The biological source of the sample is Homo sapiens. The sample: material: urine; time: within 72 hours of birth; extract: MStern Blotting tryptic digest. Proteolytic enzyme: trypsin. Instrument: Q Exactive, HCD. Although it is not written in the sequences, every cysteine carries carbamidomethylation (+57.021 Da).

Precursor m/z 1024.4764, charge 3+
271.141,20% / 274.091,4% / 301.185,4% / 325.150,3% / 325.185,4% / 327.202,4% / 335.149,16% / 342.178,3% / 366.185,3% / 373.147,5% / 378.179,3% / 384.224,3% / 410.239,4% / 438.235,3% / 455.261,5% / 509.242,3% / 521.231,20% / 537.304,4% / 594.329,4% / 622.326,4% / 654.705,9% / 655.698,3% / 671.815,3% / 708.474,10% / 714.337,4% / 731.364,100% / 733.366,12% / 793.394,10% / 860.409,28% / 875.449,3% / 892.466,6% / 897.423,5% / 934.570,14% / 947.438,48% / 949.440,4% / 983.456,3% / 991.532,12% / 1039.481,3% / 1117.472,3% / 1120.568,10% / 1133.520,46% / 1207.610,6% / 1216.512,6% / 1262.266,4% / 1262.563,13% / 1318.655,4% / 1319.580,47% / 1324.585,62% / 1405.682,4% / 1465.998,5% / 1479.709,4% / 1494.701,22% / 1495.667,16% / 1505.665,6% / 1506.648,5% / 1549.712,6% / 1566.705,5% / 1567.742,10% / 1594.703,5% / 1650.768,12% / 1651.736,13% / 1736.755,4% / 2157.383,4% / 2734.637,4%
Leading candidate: GNVLGNTHVVESQSGSWGEWSEPLWCR [near certain]
Modifications: only the fixed ones
Elemental formula: C134H195N39O43S
Calculated monoisotopic mass: 3070.3992 Da
Precursor mass error: +2.7 ppm
Bond coverage: 18 of 26
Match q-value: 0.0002
From protein: Vitelline membrane outer layer protein 1 homolog (VMO1, Q7Z5L0)
Precursor neutral mass: 3070.407 Da
Fragment matches: 271.141 b3, 327.202 int. NVL, 335.149 y2, 366.185 y5 2+, 384.224 b4, 521.231 y3, 714.337 y5-NH3, 731.364 y5, 793.394 b8, 860.409 y6, 875.449 b9-NH3, 892.466 b9, 947.438 y7, 991.532 b10, 1120.568 b11, 1133.520 y8, 1207.610 b12, 1262.563 y9, 1318.655 b13-NH3, 1319.580 y10, 1405.682 b14-NH3, 1479.709 b15, 1505.665 y11, 1549.712 b16-NH3, 1736.755 y14